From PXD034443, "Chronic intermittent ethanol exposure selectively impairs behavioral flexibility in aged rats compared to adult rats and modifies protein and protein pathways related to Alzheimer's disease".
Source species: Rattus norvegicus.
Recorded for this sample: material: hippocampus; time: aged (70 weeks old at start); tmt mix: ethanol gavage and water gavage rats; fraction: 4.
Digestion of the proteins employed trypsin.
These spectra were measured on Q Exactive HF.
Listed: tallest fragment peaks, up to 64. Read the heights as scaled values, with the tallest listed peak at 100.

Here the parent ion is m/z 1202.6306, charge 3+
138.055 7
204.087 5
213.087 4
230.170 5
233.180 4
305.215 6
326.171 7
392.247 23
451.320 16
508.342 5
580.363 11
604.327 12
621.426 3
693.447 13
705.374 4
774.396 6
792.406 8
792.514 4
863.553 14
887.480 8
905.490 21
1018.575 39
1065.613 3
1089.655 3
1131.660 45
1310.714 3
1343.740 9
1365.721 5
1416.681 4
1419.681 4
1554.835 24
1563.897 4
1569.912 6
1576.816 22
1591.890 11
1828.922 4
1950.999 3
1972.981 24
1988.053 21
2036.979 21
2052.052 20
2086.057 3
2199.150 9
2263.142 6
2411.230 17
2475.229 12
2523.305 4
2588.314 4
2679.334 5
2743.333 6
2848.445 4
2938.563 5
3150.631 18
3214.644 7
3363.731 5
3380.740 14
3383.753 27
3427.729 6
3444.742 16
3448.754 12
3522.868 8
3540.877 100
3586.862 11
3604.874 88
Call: [TMTpro]-SPDTSLLLPDLLPM[Oxidation]TDPFGSTSDAVIEK[TMTpro] plus a sodium ion in place of a proton (+21.982 Da), site not determined (0.75) or [TMTpro]-SPDTSLLLPDLLP[Oxidation]MTDPFGSTSDAVIEK[TMTpro] with a sodium ion in place of a proton (+21.982 Da); the site is not settled (0.15)
The site of the modification is ambiguous.
Protein: AP2-associated protein kinase 1 (Aak1, P0C1X8)
Explained peaks, taking the likeliest candidate:
138.055 7 ?
204.087 5 ?
213.087 4 internal PD
230.170 5 ?
233.180 4 ?
305.215 6 whole tag
326.171 7 internal LPD
392.247 23 b1
451.320 16 y1
508.342 5 ?
580.363 11 y2
604.327 12 b3
621.426 3 ?
693.447 13 y3
705.374 4 b4
774.396 6 b5-18
792.406 8 b5
792.514 4 y4
863.553 14 y5
887.480 8 b6-18
905.490 21 b6
1018.575 39 b7
1065.613 3 y7
1089.655 3 ?
1131.660 45 b8
1310.714 3 y10
1343.740 9 b10
1365.721 5 ?
1416.681 4 ?
1419.681 4 ?
1554.835 24 y12
1563.897 4 ?
1569.912 6 b12
1576.816 22 ?
1591.890 11 ?
1828.922 4 ?
1950.999 3 ?
1972.981 24 y16-64
1988.053 21 b16-64
2036.979 21 y16
2052.052 20 b16
2086.057 3 y17-64
2199.150 9 y18-64
2263.142 6 y18
2411.230 17 y20-64
2475.229 12 y20
2523.305 4 ?
2588.314 4 y21
2679.334 5 b23-64
2743.333 6 b23
2848.445 4 ?
2938.563 5 y25-64
3150.631 18 y27-64
3214.644 7 y27
3363.731 5 ?
3380.740 14 ?
3383.753 27 ?
3427.729 6 ?
3444.742 16 ?
3448.754 12 ?
3522.868 8 ?
3540.877 100 ?
3586.862 11 ?
3604.874 88 ?